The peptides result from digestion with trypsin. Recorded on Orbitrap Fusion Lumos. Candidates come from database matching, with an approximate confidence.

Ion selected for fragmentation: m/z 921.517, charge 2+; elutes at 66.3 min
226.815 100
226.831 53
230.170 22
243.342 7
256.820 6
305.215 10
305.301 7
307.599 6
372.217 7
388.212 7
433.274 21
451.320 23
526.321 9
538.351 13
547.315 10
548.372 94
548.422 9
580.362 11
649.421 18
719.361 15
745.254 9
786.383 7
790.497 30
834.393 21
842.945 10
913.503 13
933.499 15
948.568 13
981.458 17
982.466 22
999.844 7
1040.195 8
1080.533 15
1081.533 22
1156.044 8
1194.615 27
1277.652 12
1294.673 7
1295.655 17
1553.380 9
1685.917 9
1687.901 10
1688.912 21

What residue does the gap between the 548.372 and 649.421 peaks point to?
The residue matching the gap of 101.049 is threonine (T), residue mass 101.048.

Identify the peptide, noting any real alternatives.
(tmtpro)-QNGDDFVLTPK(tmtpro)
Assignment confidence: very strong, 99%

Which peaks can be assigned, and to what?
305.215 [tag ion] | 433.274 [b1+] | 451.320 [y1+] | 547.315 [b2+] | 548.372 [y2+] | 649.421 [y3+] | 719.361 [b4+] | 834.393 [b5+] | 981.458 [b6+] | 1080.533 [b7+] | 1294.673 [b9+]

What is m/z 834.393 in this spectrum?
The ion b5+ accounts for m/z 834.393: the first 5 residues (QNGDD), charge 1+.